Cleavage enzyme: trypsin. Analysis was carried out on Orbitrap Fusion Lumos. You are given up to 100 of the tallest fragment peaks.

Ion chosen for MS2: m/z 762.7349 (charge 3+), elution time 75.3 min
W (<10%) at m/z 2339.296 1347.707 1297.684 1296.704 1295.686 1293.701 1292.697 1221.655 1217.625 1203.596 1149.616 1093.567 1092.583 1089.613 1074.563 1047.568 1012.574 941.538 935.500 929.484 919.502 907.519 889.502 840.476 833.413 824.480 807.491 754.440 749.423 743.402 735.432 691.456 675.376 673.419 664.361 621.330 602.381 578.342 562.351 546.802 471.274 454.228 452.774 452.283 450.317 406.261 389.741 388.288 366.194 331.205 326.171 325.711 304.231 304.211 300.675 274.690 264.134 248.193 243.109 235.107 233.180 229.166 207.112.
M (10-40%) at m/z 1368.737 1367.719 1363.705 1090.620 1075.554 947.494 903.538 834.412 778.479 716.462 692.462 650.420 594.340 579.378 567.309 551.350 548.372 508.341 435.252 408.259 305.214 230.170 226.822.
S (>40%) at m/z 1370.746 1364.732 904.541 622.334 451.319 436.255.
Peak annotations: 451.319: y1; 508.341: y2; 824.480: y5; 452.283: b1; 551.350: b2; 650.420: b3; 778.479: b4; 941.538: b5; 1012.574: b6; 907.519: y6-64; 1297.684: b9-18; 305.214: intact tag
Suggested sequence: (tmtpro)-FVVQYATDSM(ox)TSQGK(tmtpro)
Est. probability: 90%
PTMs: a TMTpro tag on the N-terminus, oxidation on M10 and a TMTpro tag on K15
Molecular formula: C88[13C]14H162N20[15N]4O32S
Calculated monoisotopic mass: 2285.1859 Da
Mass error: -1.3 ppm
Intensity explained: 14%
Cleavages seen: 9 of 14
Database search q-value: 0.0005
Stretches of unproven order: T7-M10, T11-Q13
Another precursor seems to contribute: (tmtpro)-MWPDLQK(tmtpro), charge 2, m/z 763.44; its peaks: 579.378: y2; 622.334: b2; 692.462: y3; 807.491: y4; 834.412: b4; 904.541: y5; 947.494: b5; 1075.554: b6; 1090.620: y6